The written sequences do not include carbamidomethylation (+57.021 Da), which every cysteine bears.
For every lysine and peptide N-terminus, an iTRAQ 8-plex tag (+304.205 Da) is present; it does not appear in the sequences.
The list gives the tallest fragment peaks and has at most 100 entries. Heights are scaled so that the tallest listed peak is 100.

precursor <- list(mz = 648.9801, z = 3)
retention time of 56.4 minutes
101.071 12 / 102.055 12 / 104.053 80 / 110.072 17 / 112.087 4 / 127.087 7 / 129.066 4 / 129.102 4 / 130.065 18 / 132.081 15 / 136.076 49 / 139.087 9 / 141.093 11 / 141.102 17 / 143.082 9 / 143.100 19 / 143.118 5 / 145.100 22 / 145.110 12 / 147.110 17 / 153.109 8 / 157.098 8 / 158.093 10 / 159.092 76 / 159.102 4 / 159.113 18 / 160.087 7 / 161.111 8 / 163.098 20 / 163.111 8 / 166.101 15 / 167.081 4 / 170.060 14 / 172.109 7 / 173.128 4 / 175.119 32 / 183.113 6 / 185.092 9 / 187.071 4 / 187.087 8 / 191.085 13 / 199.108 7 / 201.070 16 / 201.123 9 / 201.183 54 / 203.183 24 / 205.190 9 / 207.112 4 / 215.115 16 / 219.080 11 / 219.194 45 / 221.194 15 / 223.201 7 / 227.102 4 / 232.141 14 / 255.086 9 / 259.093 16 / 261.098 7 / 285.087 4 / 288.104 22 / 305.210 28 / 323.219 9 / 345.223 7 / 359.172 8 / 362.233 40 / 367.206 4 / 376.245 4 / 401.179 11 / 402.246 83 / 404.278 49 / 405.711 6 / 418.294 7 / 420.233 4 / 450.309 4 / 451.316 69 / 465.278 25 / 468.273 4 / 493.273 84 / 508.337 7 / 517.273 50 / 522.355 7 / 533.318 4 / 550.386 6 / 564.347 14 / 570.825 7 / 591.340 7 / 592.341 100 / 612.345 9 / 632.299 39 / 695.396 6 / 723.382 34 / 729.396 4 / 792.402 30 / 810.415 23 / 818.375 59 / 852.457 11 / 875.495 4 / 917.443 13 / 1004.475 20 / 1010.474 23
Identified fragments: 175.12 [y1 +R], 232.14 [y2 +G], 345.22 [y3 +L], 402.25 [y4 +G], 517.27 [y5 +D], 632.30 [y6 +D], 818.38 [y7 +W], 917.44 [y8 +V], 1004.48 [y9 +S], 362.23 [b1 +G], 493.27 [b2 +M], 592.34 [b3 +V], 723.38 [b4 +M], 810.42 [b5 +S], 158.09 [y1-NH3], 215.12 [y2-NH3], 401.18 [y7-NH3++], 792.40 [b5-H2O], 1010.47 [b7-H2O], 465.28 [a2], 564.35 [a3], 191.09 [internal MS-CO], 201.07 [internal MS-H2O], 219.08 [internal MS], 104.05 [imm M], 112.09 [imm R-NH3], 159.09 [imm W], 305.21 [tag ion]
Likeliest peptide: GMVMSMSVWDDGLGR
Est. probability: 99%
Close rivals: none in contention
Mods: only the fixed ones
Molecular formula: C75[13C]7H133N22[15N]O25S3
Theoretical neutral mass: 1943.9210 Da
Intensity explained: 52%
Backbone bonds with an ion: 14 of 14
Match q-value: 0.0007
Observed mass: 1943.918 Da
Order taken from the database: none

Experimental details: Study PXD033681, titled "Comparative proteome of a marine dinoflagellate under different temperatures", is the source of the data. The sample derives from Prorocentrum donghaiense. The study asks how temperature changes the proteome of the marine dinoflagellate Prorocentrum donghaiense. Cultures were acclimated semi-continuously at 19, 22, 25 and 28 °C, and two biological replicates per temperature were combined in one iTRAQ 8-plex set that was fractionated before LC-MS/MS. Sample conditions: material: cells; medium: K medium in filtered seawater (30 psu); itraq mix: 19, 22, 25 and 28 °C, two biological replicates each. The digesting enzyme was trypsin. Acquisition: HCD on Q Exactive.